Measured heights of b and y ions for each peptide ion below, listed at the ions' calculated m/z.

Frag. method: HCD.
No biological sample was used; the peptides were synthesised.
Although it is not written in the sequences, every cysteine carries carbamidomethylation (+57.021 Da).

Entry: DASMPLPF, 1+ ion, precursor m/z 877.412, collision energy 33
166.086 : 5 <y1>
187.071 : 5 <b2>
263.139 : 100 <y2>
274.103 : 20 <b3>
376.223 : 2 <y3>
405.144 : 3 <b4>
473.276 : 6 <y4>
502.197 : 6 <b5>

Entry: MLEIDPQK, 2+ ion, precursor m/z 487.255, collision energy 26
147.113 : 4 <y1>
245.132 : 33 <b2>
275.171 : 1 <y2>
372.224 : 50 <y3>
374.174 : 13 <b3>
421.735 : 5 <y7 2+>
487.251 : 16 <y4>
600.335 : 23 <y5>
602.285 : 4 <b5>
729.378 : 100 <y6>
842.462 : 35 <y7>

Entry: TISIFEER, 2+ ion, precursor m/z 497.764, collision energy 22
215.139 : 31 <b2>
302.171 : 5 <b3>
304.162 : 2 <y2>
390.698 : 1 <y6 2+>
433.204 : 2 <y3>
447.240 : 1 <y7 2+>
580.273 : 16 <y4>
693.357 : 7 <y5>
780.389 : 100 <y6>

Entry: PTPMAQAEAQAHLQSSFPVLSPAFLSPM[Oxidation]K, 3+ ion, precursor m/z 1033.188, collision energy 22
199.108 : 27 <b2>
391.201 : 18 <y3>
478.233 : 9 <y4>
498.238 : 9 <b5>
651.860 : 36 <y12 2+>
737.859 : 18 <b14 2+>
781.375 : 18 <b15 2+>
824.891 : 18 <b16 2+>
898.425 : 73 <b17 2+>
906.475 : 36 <y8>
993.507 : 36 <y9>
996.486 : 18 <b19 2+>
1001.527 : 18 <y18 2+>
1053.028 : 27 <b20 2+>
1096.544 : 27 <b21 2+>
1106.591 : 18 <y10>
1136.593 : 18 <y21 2+>
1201.115 : 18 <y22 2+>
1236.633 : 27 <y23 2+>
1300.662 : 18 <y24 2+>
1302.713 : 100 <y12>
1336.181 : 18 <y25 2+>
1449.781 : 9 <y13>
1450.228 : 45 <y27 2+>

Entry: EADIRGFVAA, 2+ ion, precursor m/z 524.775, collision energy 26
161.092 : 94 <y2>
201.087 : 11 <b2>
260.160 : 7 <y3>
395.198 : 14 <b7 2+>
444.732 : 12 <b8 2+>
480.251 : 9 <b9 2+>
620.352 : 8 <y6>
789.389 : 31 <b7>
848.462 : 29 <y8>
888.457 : 100 <b8>
959.495 : 20 <b9>